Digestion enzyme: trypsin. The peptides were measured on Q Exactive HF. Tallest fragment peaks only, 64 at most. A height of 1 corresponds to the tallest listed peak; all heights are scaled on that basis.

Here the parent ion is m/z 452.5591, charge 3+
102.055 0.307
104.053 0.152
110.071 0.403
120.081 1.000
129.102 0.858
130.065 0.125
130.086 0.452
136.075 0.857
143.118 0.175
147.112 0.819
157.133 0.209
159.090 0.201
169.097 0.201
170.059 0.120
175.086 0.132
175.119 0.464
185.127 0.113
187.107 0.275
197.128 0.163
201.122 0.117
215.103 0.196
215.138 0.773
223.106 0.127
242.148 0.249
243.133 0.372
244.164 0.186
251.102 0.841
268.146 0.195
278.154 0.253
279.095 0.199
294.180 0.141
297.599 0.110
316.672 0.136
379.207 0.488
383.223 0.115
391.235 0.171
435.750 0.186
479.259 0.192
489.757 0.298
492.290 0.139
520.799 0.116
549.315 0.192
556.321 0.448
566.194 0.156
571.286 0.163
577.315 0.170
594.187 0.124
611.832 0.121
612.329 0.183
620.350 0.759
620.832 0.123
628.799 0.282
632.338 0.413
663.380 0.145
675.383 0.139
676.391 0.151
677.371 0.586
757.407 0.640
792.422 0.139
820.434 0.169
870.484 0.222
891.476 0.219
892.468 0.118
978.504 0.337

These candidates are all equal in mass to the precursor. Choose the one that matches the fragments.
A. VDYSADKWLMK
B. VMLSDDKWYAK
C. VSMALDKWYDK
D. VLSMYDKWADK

VDYSADKWLMK, choice A.

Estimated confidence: 0.99
Annotated peaks:
  129.102 y(1)-18
  136.075 imm. Y
  147.112 y(1)
  130.086 y(1)-17
  978.504 y(8)
  489.757 y(8)(2+)
  628.799 y(10)(2+)
  187.107 a(2)
  278.154 y(2)
  891.476 y(7)
  159.090 imm. W
  215.103 b(2)
  391.235 y(3)
  577.315 y(4)
  820.434 y(6)
  571.286 y(9)(2+)
  104.053 imm. M